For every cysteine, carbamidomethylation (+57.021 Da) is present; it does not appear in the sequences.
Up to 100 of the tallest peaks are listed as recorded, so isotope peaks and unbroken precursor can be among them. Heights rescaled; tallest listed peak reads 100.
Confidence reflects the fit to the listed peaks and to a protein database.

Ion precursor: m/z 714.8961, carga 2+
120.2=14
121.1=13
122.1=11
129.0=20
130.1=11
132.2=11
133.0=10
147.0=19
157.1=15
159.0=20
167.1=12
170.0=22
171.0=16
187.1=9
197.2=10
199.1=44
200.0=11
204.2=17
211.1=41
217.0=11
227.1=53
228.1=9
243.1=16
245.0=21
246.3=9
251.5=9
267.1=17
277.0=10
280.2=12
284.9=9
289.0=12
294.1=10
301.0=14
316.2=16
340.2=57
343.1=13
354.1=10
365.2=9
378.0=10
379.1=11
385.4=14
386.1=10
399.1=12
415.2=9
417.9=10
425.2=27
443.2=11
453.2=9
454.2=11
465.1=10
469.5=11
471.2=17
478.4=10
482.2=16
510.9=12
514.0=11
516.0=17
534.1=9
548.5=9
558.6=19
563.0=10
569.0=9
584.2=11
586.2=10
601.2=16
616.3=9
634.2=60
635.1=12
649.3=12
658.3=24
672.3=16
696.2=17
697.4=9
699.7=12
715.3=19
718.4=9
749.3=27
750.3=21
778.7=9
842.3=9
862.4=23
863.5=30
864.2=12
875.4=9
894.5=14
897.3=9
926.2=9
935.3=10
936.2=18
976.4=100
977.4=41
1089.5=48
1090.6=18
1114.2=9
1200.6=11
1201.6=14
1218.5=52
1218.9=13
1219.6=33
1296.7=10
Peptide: LPEINLDGVVGFR
Conf.: 0.99
Modified residues: none
Theoretical neutral mass: 1427.7773 Da
Precursor error: +0.3 ppm
Matched intensity: 33%
Bond coverage: 8 of 12
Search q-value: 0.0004
Neutral mass: 1427.778 Da
Order taken from the database: G8-V10, G11-R13
Peak identities:
379.1,y3 +GFR
634.2,y6 +GVV
749.3,y7 +D
862.4,y8 +L
976.4,y9 +N
1089.5,y10 +I
1218.5,y11 +E
658.3,y12 2+ +P
211.1,b2 +LP
340.2,b3 +E
453.2,b4 +I
157.1,y1-H2O
425.2,a4
635.1,y6 M+1
977.4,y9 M+1
1090.6,y10 M+1

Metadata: Protein cleavage by trypsin. Method used for fragmentation: HCD. Low-resolution MS/MS; allow 0.5 m/z on fragment masses.